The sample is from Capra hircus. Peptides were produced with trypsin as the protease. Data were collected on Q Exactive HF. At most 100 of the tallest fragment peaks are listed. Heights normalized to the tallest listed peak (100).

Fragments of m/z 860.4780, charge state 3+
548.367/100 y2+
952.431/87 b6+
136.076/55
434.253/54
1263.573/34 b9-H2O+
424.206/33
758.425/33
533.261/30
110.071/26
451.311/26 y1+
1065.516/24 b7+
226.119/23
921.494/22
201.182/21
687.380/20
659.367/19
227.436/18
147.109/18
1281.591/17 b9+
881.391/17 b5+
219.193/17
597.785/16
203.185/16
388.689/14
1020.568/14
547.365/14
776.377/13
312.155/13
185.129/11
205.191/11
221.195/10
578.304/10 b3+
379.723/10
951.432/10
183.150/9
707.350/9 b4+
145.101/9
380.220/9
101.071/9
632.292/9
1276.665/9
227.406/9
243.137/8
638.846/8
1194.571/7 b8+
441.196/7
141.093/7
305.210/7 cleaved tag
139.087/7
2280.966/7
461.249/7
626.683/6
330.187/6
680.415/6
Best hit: (itraq8)-GTDEC(pam)AIESIALAATPIPK(itraq8) (good, 90%)
Mods: an iTRAQ 8-plex tag on the N-terminus, propionamide on C5 and an iTRAQ 8-plex tag on K19
Matched intensity: 33%
Cleavages seen: 9 of 18
Observed mass: 2578.412 Da
Stretches of unproven order: G1-D3, I10-I17